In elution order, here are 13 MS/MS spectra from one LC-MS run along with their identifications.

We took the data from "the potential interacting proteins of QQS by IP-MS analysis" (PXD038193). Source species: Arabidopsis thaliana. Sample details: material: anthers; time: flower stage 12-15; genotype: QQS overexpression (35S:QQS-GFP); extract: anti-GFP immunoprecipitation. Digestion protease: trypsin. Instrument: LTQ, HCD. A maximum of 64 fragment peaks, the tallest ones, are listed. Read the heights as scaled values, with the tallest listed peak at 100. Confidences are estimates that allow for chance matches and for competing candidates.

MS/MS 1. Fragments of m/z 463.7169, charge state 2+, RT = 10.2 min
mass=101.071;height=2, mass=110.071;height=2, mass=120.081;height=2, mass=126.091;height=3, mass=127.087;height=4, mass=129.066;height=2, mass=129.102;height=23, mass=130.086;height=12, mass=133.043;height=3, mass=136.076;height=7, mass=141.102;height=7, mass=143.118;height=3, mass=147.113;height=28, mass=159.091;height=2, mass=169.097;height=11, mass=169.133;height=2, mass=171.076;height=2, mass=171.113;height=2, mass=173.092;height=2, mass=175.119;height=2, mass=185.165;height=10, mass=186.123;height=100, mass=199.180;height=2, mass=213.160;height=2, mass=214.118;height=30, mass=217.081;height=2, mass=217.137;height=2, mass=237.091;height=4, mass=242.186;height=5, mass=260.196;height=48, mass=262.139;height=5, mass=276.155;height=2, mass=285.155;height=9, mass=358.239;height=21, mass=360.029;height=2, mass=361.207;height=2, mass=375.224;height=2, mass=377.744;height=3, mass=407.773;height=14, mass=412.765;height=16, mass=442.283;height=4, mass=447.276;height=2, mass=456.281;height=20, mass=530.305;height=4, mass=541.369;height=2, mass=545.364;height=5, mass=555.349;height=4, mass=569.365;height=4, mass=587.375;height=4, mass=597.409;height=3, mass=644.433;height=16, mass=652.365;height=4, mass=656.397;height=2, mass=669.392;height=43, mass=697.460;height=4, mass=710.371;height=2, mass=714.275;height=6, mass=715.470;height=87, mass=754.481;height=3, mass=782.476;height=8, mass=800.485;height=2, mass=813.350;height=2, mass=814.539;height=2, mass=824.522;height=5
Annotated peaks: 147.113: y1 +K | 276.155: y2 +E | 714.275: y5 +YC(cam)D | 813.350: y6 +V | 213.160: b2 +LV | 129.102: y1-H2O | 130.086: y1-NH3 | 185.165: a2 | 133.043: imm(C(cam)) | 136.076: imm(Y)
Assignment: LVYC(cam)DEK
Confidence: 90%
Error: -2.4 ppm; Matched intensity: 15%; Bond coverage: 4 of 6; Residues whose order the peaks leave open: Y3-D5

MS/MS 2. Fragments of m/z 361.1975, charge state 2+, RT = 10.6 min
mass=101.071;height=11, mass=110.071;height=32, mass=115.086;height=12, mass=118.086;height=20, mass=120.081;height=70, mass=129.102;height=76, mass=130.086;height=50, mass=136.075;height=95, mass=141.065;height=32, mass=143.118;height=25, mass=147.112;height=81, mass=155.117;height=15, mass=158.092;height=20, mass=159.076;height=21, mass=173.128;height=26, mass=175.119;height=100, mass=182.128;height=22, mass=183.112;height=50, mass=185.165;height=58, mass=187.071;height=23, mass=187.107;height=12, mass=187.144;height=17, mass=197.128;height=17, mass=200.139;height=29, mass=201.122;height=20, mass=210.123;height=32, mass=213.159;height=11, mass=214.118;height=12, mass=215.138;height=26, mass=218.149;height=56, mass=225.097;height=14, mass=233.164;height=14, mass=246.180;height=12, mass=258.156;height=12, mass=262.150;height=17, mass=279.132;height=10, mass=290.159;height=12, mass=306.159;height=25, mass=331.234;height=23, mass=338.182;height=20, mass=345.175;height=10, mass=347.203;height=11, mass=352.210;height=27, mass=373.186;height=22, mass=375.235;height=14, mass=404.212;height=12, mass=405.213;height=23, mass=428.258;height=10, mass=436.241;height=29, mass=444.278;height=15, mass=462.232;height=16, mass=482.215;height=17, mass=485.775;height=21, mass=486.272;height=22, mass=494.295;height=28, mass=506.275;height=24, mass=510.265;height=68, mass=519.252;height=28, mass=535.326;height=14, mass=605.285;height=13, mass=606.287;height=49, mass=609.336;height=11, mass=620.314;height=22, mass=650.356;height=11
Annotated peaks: 147.112: y1 +K | 246.180: y2 +V | 535.326: y5 +AAF | 187.071: b2 +AD | 129.102: y1-H2O | 130.086: y1-NH3 | 375.235: y3-H2O | 159.076: a2 | 120.081: imm(F)
Assignment: ADAAFVK
Confidence: 95%
Error: -0.3 ppm; Matched intensity: 21%; Bond coverage: 3 of 6; Residues whose order the peaks leave open: A1-D2, A3-F5

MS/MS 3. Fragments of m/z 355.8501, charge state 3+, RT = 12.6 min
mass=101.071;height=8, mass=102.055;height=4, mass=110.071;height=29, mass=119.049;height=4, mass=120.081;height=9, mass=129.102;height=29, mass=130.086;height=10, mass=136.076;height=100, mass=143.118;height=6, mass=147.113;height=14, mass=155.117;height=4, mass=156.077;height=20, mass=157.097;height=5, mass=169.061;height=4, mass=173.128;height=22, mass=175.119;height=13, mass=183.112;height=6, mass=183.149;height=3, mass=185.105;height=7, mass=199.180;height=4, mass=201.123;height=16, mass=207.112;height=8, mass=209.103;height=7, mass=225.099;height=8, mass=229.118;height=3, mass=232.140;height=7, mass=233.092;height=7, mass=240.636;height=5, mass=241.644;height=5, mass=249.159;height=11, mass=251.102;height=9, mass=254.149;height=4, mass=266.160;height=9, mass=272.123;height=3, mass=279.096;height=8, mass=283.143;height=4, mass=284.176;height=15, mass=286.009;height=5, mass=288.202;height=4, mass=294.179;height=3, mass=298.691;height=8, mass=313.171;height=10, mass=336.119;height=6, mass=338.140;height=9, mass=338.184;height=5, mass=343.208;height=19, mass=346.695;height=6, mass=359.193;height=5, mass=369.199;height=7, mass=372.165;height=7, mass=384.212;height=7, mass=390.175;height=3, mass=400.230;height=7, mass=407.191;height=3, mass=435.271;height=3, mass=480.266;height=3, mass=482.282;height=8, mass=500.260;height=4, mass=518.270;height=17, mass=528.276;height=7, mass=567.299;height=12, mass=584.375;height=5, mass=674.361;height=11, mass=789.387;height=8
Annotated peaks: 147.113: y1 +K | 518.270: y4 +YAH | 674.361: y6 +GV | 789.387: y7 +D | 129.102: y1-H2O | 130.086: y1-NH3 | 266.160: y2-H2O | 338.184: y3-NH3 | 500.260: y4-H2O | 249.159: a2 | 272.123: internal DGV | 336.119: internal YDG | 372.165: internal YAH | 110.071: imm(H) | 136.076: imm(Y)
Assignment: IYDGVYAHK
Confidence: 99%
Error: -0.6 ppm; Matched intensity: 42%; Bond coverage: 4 of 8; Residues whose order the peaks leave open: I1-Y2, G4-V5, Y6-H8

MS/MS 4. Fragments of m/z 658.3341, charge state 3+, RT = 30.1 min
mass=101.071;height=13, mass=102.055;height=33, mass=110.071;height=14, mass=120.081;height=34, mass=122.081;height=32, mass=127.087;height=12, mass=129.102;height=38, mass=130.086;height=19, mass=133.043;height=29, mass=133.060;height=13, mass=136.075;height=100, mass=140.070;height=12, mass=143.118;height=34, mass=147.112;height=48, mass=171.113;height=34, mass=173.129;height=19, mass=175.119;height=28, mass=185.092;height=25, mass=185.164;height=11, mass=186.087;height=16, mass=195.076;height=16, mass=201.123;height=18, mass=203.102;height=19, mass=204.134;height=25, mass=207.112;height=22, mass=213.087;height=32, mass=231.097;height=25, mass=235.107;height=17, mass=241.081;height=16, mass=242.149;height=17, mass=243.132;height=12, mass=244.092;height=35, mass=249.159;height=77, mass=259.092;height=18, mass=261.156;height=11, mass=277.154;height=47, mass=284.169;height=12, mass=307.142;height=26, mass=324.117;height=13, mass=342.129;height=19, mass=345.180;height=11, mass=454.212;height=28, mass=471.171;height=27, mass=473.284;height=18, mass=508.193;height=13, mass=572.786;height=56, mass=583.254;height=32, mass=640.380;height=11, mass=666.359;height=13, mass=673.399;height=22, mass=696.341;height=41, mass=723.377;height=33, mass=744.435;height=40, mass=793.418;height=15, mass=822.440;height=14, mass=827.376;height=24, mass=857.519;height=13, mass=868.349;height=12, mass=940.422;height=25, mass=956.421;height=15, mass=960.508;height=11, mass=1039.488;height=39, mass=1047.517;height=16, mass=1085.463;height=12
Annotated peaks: 147.112: y1 +K | 284.169: y2 +H | 666.359: y6 | 723.377: y7 +G | 822.440: y8 +V | 793.418: y15^2+ | 171.113: b2 +VA | 868.349: b8 | 129.102: y1-H2O | 130.086: y1-NH3 | 143.118: a2 | 102.055: imm(E) | 110.071: imm(H) | 133.043: imm(C(cam))
Assignment: VAC(cam)GDEHVVALVGPGDIHK
Confidence: 90%
Error: -1.6 ppm; Matched intensity: 22%; Bond coverage: 8 of 18; Residues whose order the peaks leave open: V1-A2, C3-G4, D5-V8, V9-L11, P14-I17
Likely also present: ETEEMLEFC(cam)K, 2+, precursor 658.28. Ions: 231.097: b2 | 307.142: y2 | 454.212: y3 | 583.254: y4 | 696.341: y5 | 827.376: y6 | 956.421: y7 | 1085.463: y8

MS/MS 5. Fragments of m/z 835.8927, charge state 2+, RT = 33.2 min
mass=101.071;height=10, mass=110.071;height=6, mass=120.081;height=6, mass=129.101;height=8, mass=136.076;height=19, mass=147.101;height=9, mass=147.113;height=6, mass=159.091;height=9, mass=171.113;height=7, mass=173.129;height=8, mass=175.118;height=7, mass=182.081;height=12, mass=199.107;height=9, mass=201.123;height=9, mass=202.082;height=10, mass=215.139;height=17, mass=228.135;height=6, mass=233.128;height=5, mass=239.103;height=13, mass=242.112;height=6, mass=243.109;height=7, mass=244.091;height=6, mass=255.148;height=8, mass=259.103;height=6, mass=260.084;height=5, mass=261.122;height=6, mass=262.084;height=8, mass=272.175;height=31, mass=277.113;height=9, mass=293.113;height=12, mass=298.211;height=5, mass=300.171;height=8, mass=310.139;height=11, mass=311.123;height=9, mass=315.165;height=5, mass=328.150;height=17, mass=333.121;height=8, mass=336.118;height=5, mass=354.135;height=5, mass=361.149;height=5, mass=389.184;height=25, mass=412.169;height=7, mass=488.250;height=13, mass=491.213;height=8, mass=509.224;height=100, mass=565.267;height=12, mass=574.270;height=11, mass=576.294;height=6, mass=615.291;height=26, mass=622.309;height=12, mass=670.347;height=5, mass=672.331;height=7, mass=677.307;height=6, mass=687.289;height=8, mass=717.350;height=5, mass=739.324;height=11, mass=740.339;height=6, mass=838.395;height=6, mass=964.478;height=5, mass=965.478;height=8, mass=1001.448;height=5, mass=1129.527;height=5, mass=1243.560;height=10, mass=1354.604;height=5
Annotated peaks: 147.113: y1 +K | 739.324: y6 | 838.395: y7 +V | 1001.448: y8 +Y | 1129.527: y9 +Q | 565.267: y9^2+ | 1243.560: y11 +GG | 300.171: b2 +WI | 129.101: y1-H2O | 1354.604: y12-NH3 | 677.307: y12-H2O^2+ | 272.175: a2 | 243.109: internal QGG | 101.071: imm(Q) | 120.081: imm(F) | 136.076: imm(Y) | 159.091: imm(W)
Assignment: WIQGGQYVSDDQFK
Confidence: 99%
Error: -1.7 ppm; Matched intensity: 25%; Bond coverage: 7 of 13; Residues whose order the peaks leave open: W1-I2, S9-F13

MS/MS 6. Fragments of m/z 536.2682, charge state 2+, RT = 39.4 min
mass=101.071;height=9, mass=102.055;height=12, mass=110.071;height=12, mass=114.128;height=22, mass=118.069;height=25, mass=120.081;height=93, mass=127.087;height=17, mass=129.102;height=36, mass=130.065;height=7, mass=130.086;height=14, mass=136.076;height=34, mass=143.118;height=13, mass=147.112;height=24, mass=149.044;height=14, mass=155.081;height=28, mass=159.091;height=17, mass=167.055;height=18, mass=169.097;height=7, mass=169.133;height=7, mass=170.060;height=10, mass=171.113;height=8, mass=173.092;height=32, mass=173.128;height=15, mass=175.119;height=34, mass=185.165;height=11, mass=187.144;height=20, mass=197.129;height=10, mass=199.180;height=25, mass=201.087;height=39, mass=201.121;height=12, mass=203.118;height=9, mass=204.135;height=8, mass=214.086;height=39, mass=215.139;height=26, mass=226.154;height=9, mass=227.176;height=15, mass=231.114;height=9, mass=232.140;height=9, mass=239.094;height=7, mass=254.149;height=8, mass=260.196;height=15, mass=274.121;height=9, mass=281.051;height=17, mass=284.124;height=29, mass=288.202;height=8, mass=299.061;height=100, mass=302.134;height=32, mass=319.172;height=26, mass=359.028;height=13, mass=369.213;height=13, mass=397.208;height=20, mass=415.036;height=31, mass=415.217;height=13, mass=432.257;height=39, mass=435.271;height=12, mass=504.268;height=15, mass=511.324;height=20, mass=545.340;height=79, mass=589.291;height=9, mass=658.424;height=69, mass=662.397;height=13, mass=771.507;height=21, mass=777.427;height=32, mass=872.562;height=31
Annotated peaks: 175.119: y1 +R | 288.202: y2 +L | 435.271: y3 +F | 662.397: y5 +NL | 777.427: y6 +D | 231.114: b2-CH4SO | 504.268: parent-CH4SO^2+ | 120.081: imm(F)
Assignment: FM(ox)DNLFLR
Confidence: 90%
Error: -0.1 ppm; Matched intensity: 15%; Bond coverage: 5 of 7; Residues whose order the peaks leave open: F1-M2, N4-L5
Likely also present: AETLILLSGR, 2+, precursor 536.82. Ions: 201.087: b2 | 232.140: y2 | 302.134: b3 | 319.172: y3 | 415.217: b4 | 432.257: y4 | 545.340: y5 | 658.424: y6 | 771.507: y7

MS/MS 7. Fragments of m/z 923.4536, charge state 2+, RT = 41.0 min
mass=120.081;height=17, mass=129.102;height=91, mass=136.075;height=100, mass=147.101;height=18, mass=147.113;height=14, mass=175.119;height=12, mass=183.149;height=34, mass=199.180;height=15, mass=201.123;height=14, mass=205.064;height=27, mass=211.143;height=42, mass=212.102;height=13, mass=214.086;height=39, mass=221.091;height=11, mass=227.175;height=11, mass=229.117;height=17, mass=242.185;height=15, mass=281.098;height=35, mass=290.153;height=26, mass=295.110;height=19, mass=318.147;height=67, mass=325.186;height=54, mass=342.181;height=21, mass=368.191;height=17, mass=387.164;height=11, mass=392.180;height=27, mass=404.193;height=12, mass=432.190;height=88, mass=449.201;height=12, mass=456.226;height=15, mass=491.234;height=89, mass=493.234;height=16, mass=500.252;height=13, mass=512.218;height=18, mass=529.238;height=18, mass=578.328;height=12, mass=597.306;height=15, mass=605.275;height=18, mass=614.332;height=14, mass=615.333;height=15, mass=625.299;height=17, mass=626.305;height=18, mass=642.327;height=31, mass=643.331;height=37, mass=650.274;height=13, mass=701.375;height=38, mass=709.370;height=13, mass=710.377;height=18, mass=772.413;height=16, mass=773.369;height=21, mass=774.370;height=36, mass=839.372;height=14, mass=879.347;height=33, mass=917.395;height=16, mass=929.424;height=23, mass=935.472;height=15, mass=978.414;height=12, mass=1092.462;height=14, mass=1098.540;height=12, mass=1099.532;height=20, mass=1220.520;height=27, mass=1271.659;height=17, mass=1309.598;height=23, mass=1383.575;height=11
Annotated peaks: 175.119: y1 +R | 929.424: y8 | 1099.532: y10 +AV | 229.117: b2 +DL | 392.180: b3 +Y | 201.123: a2 | 136.075: imm(Y)
Assignment: DLYINQAVHMDISGNR
Confidence: 90%
Error: +4.7 ppm; Matched intensity: 13%; Bond coverage: 5 of 15; Residues whose order the peaks leave open: D1-L2, I4-Q6, A7-V8, H9-N15

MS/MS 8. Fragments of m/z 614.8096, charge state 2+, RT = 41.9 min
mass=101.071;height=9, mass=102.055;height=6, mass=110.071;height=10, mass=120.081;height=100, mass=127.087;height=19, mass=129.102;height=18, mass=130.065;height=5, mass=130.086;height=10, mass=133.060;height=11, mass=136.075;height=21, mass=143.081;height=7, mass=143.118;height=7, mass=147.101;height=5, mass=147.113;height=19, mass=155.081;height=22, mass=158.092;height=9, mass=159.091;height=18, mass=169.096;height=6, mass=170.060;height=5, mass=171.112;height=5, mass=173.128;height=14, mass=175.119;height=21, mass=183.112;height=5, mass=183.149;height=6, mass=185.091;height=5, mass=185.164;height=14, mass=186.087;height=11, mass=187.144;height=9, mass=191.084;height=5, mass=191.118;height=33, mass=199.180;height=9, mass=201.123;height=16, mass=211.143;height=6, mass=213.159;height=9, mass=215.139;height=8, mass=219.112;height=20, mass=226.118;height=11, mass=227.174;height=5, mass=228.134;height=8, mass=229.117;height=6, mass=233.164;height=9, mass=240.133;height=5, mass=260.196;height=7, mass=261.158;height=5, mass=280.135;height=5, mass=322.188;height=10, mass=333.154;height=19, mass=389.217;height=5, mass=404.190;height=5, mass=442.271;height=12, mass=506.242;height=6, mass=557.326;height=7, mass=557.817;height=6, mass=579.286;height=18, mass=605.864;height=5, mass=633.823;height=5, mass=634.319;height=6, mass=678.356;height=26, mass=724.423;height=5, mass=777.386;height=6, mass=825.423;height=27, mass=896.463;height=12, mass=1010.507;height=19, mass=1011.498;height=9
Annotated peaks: 175.119: y1 +R | 322.188: y2 +F | 579.286: y4 +QE | 678.356: y5 +V | 825.423: y6 +F | 896.463: y7 +A | 1010.507: y8 +N | 219.112: b2 +FA | 333.154: b3 +N | 404.190: b4 +A | 158.092: y1-NH3 | 191.118: a2 | 186.087: internal AN | 228.134: internal VQ | 101.071: imm(Q) | 102.055: imm(E) | 120.081: imm(F)
Assignment: FANAFVQEFR
Confidence: 99%
Error: +0.8 ppm; Matched intensity: 46%; Bond coverage: 7 of 9; Residues whose order the peaks leave open: F1-A2, Q7-E8

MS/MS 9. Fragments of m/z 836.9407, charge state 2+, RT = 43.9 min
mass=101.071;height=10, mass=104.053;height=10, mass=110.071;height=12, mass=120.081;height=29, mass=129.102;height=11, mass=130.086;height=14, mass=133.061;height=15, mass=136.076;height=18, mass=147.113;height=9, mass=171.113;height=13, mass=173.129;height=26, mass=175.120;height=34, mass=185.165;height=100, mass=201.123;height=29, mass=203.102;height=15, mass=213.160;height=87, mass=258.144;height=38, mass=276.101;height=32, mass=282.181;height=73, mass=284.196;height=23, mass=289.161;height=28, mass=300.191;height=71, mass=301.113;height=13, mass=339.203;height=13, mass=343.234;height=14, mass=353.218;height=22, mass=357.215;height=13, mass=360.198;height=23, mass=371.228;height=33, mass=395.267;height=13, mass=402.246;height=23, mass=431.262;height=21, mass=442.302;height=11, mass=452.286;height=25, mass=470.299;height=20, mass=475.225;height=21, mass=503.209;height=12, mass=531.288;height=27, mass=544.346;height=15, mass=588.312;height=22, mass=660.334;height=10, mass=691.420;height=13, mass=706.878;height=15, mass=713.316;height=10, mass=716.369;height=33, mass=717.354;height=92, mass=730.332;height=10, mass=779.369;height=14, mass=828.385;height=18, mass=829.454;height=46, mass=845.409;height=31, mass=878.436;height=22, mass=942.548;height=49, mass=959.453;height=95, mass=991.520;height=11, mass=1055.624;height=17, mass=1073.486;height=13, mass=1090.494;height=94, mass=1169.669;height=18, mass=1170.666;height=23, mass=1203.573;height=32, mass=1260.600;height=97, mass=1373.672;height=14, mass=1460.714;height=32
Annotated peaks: 175.120: y1 +R | 289.161: y2 +N | 402.246: y3 +L | 531.288: y4 +E | 660.334: y5 +E | 717.354: y6 +G | 845.409: y7 +Q | 959.453: y8 +N | 1090.494: y9 +M | 1203.573: y10 +L | 1260.600: y11 +G | 1373.672: y12 +L | 1460.714: y13 +S | 213.160: b2 +VL | 300.191: b3 +S | 470.299: b5 +LG | 828.385: y7-NH3 | 282.181: b3-H2O | 395.267: b4-H2O | 452.286: b5-H2O | 185.165: a2 | 442.302: a5 | 171.113: internal LG | 173.129: internal LS-CO | 201.123: internal LS | 258.144: internal SLG | 284.196: internal LGL | 371.228: internal LSLG | 101.071: imm(Q) | 104.053: imm(M)
Assignment: VLSLGLMNQGEELNR
Confidence: 99%
Error: +3.3 ppm; Matched intensity: 65%; Bond coverage: 13 of 14; Residues whose order the peaks leave open: V1-L2

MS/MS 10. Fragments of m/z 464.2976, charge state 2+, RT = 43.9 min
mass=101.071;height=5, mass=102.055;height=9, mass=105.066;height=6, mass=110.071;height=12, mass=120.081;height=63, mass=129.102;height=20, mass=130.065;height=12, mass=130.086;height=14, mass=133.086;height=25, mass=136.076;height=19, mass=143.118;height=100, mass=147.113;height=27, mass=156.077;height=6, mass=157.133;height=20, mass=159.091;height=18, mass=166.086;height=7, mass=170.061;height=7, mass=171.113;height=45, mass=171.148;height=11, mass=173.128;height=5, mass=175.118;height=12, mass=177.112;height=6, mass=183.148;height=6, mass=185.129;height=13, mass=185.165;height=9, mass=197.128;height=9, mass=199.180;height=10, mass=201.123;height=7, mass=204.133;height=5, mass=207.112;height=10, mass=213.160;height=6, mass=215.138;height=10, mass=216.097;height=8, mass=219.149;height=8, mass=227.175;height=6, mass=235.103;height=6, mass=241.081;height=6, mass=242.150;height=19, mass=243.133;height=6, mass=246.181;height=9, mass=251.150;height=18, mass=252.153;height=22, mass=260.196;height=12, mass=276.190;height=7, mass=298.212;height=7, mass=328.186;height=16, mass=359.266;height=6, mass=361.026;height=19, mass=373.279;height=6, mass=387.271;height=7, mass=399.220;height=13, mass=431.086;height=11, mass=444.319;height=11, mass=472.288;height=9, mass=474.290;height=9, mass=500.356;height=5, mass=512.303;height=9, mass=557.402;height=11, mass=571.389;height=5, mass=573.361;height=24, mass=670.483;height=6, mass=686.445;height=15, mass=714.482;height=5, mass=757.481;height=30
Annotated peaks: 147.113: y1 +K | 246.181: y2 +V | 359.266: y3 +I | 474.290: y4 +D | 573.361: y5 +V | 686.445: y6 +I | 757.481: y7 +A | 171.113: b2 +GL | 242.150: b3 +A | 129.102: y1-H2O | 130.086: y1-NH3 | 143.118: a2 | 298.212: internal LAI | 328.186: internal IVD | 399.220: internal AIVD
Assignment: GLAIVDIVK
Confidence: 99%
Error: +0.6 ppm; Matched intensity: 40%; Bond coverage: 7 of 8; Residues whose order the peaks leave open: G1-L2

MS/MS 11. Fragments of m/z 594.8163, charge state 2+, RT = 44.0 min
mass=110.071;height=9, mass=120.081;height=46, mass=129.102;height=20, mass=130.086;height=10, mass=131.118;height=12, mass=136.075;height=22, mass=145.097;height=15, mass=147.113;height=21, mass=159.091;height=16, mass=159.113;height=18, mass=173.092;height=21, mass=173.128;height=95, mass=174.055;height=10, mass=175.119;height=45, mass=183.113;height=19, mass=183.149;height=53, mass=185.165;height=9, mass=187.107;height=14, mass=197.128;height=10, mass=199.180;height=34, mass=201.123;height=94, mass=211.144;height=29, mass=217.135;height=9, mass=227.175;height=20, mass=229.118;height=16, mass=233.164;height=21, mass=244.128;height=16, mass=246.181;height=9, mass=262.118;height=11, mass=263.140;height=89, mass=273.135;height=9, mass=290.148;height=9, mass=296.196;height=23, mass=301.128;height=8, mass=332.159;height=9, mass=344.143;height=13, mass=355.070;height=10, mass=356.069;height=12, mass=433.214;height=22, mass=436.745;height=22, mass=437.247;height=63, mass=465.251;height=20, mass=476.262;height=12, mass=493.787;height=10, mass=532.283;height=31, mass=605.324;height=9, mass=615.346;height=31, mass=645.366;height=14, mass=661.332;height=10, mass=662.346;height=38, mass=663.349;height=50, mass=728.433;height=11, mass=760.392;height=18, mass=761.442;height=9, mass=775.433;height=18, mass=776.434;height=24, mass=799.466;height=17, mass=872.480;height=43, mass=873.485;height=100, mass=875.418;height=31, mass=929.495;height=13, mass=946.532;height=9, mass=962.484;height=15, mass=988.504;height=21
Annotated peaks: 175.119: y1 +R | 433.214: y4 +SNG | 532.283: y5 +V | 645.366: y6 +I | 760.392: y7 +D | 875.418: y8 +D | 988.504: y9 +L | 201.123: b2 +SL | 183.113: b2-H2O | 296.196: b3-H2O | 173.128: a2 | 344.143: internal LDD
Assignment: SLLDDIVSNGR
Confidence: 99%
Error: +2.9 ppm; Matched intensity: 27%; Bond coverage: 7 of 10; Residues whose order the peaks leave open: S1-L2, S8-G10

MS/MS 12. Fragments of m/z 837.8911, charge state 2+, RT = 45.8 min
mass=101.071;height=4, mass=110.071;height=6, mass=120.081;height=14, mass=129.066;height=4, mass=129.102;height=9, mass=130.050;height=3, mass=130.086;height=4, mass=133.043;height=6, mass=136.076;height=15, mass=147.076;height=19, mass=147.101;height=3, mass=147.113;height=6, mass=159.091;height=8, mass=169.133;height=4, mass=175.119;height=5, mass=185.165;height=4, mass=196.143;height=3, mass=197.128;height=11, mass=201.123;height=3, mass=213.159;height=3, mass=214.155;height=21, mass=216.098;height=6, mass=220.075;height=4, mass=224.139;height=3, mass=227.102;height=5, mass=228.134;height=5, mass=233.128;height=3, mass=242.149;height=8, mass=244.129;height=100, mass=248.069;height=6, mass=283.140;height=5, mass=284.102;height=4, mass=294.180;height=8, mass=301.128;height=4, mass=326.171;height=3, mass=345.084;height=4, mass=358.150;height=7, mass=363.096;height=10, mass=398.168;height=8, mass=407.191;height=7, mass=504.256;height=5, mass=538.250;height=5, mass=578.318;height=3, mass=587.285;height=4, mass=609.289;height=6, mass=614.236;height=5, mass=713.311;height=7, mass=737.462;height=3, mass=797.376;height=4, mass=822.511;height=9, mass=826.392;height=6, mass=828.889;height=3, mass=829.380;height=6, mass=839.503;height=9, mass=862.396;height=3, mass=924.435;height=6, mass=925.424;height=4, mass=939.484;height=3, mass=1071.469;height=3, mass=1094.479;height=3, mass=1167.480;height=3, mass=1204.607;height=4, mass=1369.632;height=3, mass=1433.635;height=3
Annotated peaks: 147.113: y1 +K | 294.180: y2 +F | 538.250: y4 +DE | 609.289: y5 +A | 924.435: y8 +SDI | 1071.469: y9 +M(ox) | 1433.635: y12 +TNF | 242.149: b2 +QI | 129.102: y1-H2O | 130.086: y1-NH3 | 1369.632: y12-CH4SO | 224.139: b2-H2O | 326.171: b3-NH3 | 587.285: b5-NH3 | 101.071: a1 | 214.155: a2 | 828.889: parent-H2O^2+ | 829.380: parent-NH3^2+ | 120.081: imm(F)
Assignment: QITNFM(ox)SDIADEFK
Confidence: 99%
Error: +4.2 ppm; Matched intensity: 26%; Bond coverage: 7 of 13; Residues whose order the peaks leave open: Q1-I2, T3-F5, S7-I9, D11-E12

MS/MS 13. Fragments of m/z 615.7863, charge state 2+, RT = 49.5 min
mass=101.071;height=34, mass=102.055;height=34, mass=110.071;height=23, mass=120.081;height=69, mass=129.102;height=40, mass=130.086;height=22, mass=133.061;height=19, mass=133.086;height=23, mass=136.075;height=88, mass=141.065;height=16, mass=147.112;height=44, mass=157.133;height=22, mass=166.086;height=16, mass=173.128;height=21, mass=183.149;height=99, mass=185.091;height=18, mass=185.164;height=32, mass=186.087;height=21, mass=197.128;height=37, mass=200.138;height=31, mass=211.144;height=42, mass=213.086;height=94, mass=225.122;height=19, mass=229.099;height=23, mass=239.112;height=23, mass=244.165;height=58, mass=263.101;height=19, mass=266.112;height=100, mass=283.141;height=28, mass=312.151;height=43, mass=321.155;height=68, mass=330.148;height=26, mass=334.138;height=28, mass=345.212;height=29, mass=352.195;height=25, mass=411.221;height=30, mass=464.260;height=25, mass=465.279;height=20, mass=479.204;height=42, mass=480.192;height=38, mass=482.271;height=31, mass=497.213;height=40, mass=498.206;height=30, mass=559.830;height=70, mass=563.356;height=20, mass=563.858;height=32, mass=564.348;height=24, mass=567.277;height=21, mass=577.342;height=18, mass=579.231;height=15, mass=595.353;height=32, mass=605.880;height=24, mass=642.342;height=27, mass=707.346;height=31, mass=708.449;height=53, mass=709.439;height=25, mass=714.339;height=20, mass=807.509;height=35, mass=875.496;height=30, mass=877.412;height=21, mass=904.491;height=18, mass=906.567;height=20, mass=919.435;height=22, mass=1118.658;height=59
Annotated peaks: 147.112: y1 +K | 567.277: y4 +EQY | 714.339: y5 +F | 877.412: y6 +Y | 225.122: b2 +(pyro)-QL | 129.102: y1-H2O | 130.086: y1-NH3 | 197.128: a2 | 101.071: imm(Q) | 102.055: imm(E) | 120.081: imm(F) | 136.075: imm(Y)
Assignment: (pyro)-QLEYFEQYK
Confidence: 99%
Error: -2.0 ppm; Matched intensity: 20%; Bond coverage: 5 of 8; Residues whose order the peaks leave open: Q1-L2, E6-Y8
Likely also present: QGPMTPLPDVVIIHTPK, 3+, precursor 615.01. Ions: 186.087: b2 | 244.165: y2 | 283.141: b3 | 345.212: y3 | 482.271: y4 | 595.353: y5 | 807.509: y7 | 906.567: y8 | 1118.658: y10